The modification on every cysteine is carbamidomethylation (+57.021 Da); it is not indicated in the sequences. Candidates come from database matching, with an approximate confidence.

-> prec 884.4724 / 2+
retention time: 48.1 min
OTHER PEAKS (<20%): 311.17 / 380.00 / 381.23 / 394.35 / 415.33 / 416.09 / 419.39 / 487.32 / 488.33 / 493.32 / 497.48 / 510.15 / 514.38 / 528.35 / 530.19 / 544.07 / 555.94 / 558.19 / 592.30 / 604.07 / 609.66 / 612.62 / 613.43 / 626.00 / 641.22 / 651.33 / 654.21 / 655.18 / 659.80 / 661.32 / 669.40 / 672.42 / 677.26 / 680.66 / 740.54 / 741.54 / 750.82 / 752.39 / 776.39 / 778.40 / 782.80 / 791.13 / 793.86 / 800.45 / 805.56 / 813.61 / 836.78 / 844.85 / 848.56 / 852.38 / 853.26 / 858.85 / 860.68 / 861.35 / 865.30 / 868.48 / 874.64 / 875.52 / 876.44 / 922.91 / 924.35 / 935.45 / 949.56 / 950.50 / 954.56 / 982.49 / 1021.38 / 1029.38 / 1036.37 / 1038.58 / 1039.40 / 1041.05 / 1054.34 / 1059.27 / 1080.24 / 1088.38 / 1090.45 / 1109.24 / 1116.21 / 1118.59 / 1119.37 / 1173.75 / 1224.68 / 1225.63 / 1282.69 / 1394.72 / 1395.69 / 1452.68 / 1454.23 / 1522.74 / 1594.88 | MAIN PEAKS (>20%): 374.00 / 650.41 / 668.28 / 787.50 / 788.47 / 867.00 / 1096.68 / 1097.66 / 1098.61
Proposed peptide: AAASDQQPLVHYLGAAR, 99%
Theoretical neutral mass: 1766.9064 Da | Explained intensity: 41% | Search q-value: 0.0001 | Neutral mass: 1766.930 Da | Order taken from the database: S4-D5, P8-V10, G14-A15, A16-R17
Assigned peaks: b5 (416.09), y5 (487.32), y6 (650.41), y6 13C (651.33), b7-H2O (654.21), b7-H2O 13C (655.18), b7 (672.42), y12^2 (677.26), b8-NH3 (752.39), y14^2 (778.40), y7 (787.50), y7 13C (788.47), y15^2 (813.61), y8-H2O (868.48), parent-NH3^2 (876.44), y9-NH3 (982.49), y10 (1096.68), y10 13C (1097.66), b11 (1118.59), y11 (1224.68), b13 (1394.72), b15 (1522.74)

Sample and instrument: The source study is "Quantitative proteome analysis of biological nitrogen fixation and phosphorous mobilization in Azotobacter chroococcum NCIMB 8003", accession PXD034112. Sample details: organism: Azotobacter chroococcum; strain: NCIMB 8003; material: cells. The digesting enzyme was trypsin. The peptide ions were fragmented by CID; the mass spectrometer was Orbitrap Fusion. Fragments were measured at unit resolution, so match them within 0.5 m/z.